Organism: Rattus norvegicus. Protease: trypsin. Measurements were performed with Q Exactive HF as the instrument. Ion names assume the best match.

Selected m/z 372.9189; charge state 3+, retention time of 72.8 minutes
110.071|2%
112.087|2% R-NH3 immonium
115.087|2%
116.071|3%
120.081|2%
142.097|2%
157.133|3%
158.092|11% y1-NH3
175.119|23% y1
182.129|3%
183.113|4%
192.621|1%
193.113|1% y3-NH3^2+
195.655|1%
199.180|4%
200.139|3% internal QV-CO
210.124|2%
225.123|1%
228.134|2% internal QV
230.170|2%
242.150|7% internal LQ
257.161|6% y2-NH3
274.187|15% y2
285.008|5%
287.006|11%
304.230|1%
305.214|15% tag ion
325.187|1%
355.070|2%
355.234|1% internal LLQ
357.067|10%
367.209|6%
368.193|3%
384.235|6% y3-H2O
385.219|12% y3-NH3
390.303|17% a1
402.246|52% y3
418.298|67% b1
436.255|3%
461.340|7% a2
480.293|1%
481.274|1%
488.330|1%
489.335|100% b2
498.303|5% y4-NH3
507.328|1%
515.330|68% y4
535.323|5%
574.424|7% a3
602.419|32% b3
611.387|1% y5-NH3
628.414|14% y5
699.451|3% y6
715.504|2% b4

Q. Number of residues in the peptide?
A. The peptide has 7 residues.

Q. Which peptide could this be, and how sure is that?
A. [+304.2071]-LALLQVR (prob. 0.99)